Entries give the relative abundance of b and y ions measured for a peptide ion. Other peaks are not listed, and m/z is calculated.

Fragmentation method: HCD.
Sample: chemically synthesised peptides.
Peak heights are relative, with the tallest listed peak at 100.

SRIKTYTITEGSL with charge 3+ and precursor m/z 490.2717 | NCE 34
m/z 132.102; height 100; label y1
m/z 219.134; height 31; label y2
m/z 244.140; height 8; label b2
m/z 293.687; height 4; label b5(2+)
m/z 357.224; height 5; label b3
m/z 375.219; height 5; label b6(2+)
m/z 425.743; height 5; label b7(2+)
m/z 482.285; height 6; label b8(2+)
m/z 485.319; height 12; label b4
m/z 532.809; height 6; label b9(2+)
m/z 586.367; height 4; label b5
m/z 597.330; height 7; label b10(2+)
m/z 625.841; height 14; label b11(2+)
m/z 749.430; height 5; label b6
m/z 850.478; height 8; label b7
m/z 963.562; height 10; label b8
m/z 1064.610; height 2; label b9
m/z 1193.652; height 1; label b10

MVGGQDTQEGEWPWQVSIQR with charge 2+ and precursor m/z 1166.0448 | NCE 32
m/z 175.119; height 10; label y1
m/z 231.116; height 6; label b2
m/z 288.138; height 2; label b3
m/z 303.178; height 9; label y2
m/z 416.262; height 7; label y3
m/z 473.218; height 3; label b5
m/z 503.294; height 42; label y4
m/z 588.245; height 6; label b6
m/z 602.362; height 19; label y5
m/z 689.292; height 2; label b7
m/z 730.421; height 11; label y6
m/z 817.351; height 2; label b8
m/z 916.500; height 8; label y7
m/z 946.393; height 4; label b9
m/z 1003.415; height 2; label b10
m/z 1013.553; height 100; label y8
m/z 1132.458; height 4; label b11
m/z 1199.632; height 36; label y9
m/z 1318.537; height 4; label b12
m/z 1328.675; height 7; label y10
m/z 1385.696; height 28; label y11
m/z 1514.739; height 19; label y12
m/z 1642.797; height 5; label y13
m/z 1743.845; height 9; label y14
m/z 1858.872; height 5; label y15

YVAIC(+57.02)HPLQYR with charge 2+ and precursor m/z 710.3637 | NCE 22
m/z 175.119; height 4; label y1
m/z 263.139; height 16; label b2
m/z 334.176; height 31; label b3
m/z 338.182; height 4; label y2
m/z 407.222; height 5; label y6(2+)
m/z 447.260; height 10; label b4
m/z 487.237; height 12; label y7(2+)
m/z 543.779; height 35; label y8(2+)
m/z 579.298; height 100; label y9(2+)
m/z 607.291; height 6; label b5
m/z 628.832; height 12; label y10(2+)
m/z 676.378; height 54; label y5
m/z 744.350; height 28; label b6
m/z 813.437; height 35; label y6
m/z 973.467; height 57; label y7
m/z 1082.545; height 5; label b9
m/z 1086.551; height 16; label y8
m/z 1157.588; height 20; label y9

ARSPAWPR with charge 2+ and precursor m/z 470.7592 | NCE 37
m/z 175.119; height 81; label y1
m/z 206.619; height 2; label b4(2+)
m/z 228.146; height 37; label b2
m/z 272.172; height 50; label y2
m/z 313.674; height 33; label y5(2+)
m/z 315.178; height 20; label b3
m/z 335.177; height 4; label b6(2+)
m/z 357.190; height 10; label y6(2+)
m/z 435.241; height 9; label y7(2+)
m/z 458.251; height 26; label y3
m/z 483.267; height 72; label b5
m/z 529.288; height 32; label y4
m/z 626.341; height 92; label y5
m/z 669.347; height 80; label b6
m/z 713.373; height 100; label y6

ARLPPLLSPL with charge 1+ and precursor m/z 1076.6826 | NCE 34
m/z 228.146; height 32; label b2
m/z 229.155; height 8; label y2
m/z 316.187; height 4; label y3
m/z 341.230; height 26; label b3
m/z 639.408; height 6; label y6
m/z 648.419; height 8; label b6
m/z 736.460; height 100; label y7
m/z 761.503; height 10; label b7
m/z 848.535; height 19; label b8
m/z 849.544; height 7; label y8
m/z 945.588; height 4; label b9
m/z 1005.646; height 3; label y9

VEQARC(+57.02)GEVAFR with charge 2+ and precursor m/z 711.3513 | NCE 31
m/z 175.119; height 58; label y1
m/z 229.118; height 17; label b2
m/z 322.187; height 8; label y2
m/z 357.177; height 15; label b3
m/z 428.214; height 5; label b4
m/z 465.709; height 8; label b8(2+)
m/z 492.293; height 46; label y4
m/z 515.243; height 11; label b9(2+)
m/z 533.267; height 8; label y9(2+)
m/z 550.761; height 7; label b10(2+)
m/z 584.315; height 9; label b5
m/z 597.296; height 100; label y10(2+)
m/z 661.817; height 3; label y11(2+)
m/z 678.357; height 23; label y6
m/z 744.346; height 4; label b6
m/z 801.367; height 4; label b7
m/z 838.388; height 35; label y7
m/z 930.410; height 49; label b8
m/z 1029.478; height 18; label b9
m/z 1100.515; height 33; label b10
m/z 1247.584; height 32; label b11